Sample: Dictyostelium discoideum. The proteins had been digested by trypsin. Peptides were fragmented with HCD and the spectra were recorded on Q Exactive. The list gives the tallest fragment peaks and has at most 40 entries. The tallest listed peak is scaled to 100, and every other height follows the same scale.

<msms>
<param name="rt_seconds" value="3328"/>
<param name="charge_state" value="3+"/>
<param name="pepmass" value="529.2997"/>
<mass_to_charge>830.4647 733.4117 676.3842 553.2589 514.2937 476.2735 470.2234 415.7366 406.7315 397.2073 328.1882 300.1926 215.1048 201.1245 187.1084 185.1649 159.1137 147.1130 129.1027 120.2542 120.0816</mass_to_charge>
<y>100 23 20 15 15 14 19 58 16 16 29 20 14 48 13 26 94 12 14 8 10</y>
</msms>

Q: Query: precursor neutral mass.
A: Neutral mass: 1584.877 Da; formula: (m/z − 1.00728) × 3.

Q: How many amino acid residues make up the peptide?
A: Peptide length = 15 residues.

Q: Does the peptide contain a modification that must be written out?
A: No modifications to list.

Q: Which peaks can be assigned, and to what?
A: [(147.1130, "y1"), (476.2735, "y4"), (676.3842, "y6"), (733.4117, "y7"), (830.4647, "y8"), (415.7366, "y8++"), (187.1084, "b2"), (300.1926, "b3"), (514.2937, "b5"), (129.1027, "y1-H2O"), (406.7315, "y8-H2O++"), (159.1137, "a2"), (201.1245, "TV internal"), (215.1048, "VD internal"), (328.1882, "LVD internal"), (397.2073, "LEPG internal"), (470.2234, "PGTVD internal")]

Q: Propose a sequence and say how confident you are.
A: SVLVDLEPGTVDTIK
Probability correct: 99%

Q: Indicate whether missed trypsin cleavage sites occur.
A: Zero missed sites.

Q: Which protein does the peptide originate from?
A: Tubulin beta chain (tubB, P32256), residues 68 to 82.

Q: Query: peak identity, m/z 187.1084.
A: m/z 187.1084 is assigned as b2, that is, the first 2 residues (SV), charge 1+.